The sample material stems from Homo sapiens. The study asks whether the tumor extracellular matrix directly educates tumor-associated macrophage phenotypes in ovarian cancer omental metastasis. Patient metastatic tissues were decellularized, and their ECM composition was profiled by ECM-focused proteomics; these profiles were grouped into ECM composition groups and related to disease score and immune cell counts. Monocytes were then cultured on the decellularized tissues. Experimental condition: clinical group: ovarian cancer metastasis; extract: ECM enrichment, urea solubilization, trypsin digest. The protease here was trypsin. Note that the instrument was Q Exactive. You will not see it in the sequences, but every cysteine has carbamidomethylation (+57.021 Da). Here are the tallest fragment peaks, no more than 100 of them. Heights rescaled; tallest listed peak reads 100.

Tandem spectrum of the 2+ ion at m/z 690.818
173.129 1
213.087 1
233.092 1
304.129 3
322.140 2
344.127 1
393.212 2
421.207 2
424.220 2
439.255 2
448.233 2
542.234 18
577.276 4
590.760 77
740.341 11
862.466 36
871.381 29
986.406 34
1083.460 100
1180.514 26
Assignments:
  448.233 y3 +CLR
  577.276 y4 +E
  740.341 y5 +Y
  871.381 y6 +M
  986.406 y7 +D
  1083.460 y8 +P
  542.234 y8^2
  1180.514 y9 +P
  590.760 y9^2
  173.129 a2
  213.087 int PD
  344.127 int PDM
Peptide matches:
1. SLPPDMYECLR (prob. 0.99)
Modifications: only the fixed ones | Explained intensity: 86% | Backbone bonds with an ion: 7 of 10 | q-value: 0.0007 | Protein: Lumican (LUM, P51884) | Location: 320-330 | Species: Homo sapiens | Termini: one end was not made by the enzyme | Order not shown by the fragments: S1-L2, C9-R11